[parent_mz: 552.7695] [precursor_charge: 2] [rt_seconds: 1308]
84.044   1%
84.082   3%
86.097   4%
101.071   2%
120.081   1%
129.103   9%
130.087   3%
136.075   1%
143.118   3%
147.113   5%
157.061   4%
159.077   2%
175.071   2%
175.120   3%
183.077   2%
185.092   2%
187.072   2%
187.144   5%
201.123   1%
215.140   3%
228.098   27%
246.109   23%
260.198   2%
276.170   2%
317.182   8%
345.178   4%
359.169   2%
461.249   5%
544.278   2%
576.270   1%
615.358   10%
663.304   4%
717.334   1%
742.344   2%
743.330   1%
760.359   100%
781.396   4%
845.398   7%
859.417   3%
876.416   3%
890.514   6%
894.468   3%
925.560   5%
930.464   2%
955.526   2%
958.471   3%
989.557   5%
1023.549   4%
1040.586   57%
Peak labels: 175.120 is y1, 461.249 is y4, 576.270 is y5, 663.304 is y6, 760.359 is y7, 859.417 is y8, 930.464 is y9, 175.071 is b2, 246.109 is b3, 345.178 is b4, 742.344 is y7-H2O, 743.330 is y7-NH3, 157.061 is b2-H2O, 228.098 is b3-H2O, 317.182 is a4, 159.077 is int SA, 185.092 is int PS, 84.044 is immonium Q-NH3, 101.071 is immonium Q
Leading candidate: SSAVPSDSQAR (secure)
Error: +3.4 ppm | Protein match: Single-stranded DNA-binding protein 2 (SSBP2, P81877) | Species: Homo sapiens | Precursor neutral mass: 1103.524 Da | Order not shown by the fragments: S8-A10
Probably mixed in: DAVRM(+15.99)QQLK (2+), giving 147.113 is y1, 187.072 is b2, 260.198 is y2, 717.334 is b6, 845.398 is b7, 958.471 is b8, 989.557 is y8

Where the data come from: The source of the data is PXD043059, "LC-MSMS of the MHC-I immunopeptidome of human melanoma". The sample comes from Homo sapiens. Experimental condition: extract: MHC class I immunoprecipitated peptides. The experiment did not involve protease digestion of the sample. Instrument: orbitrap.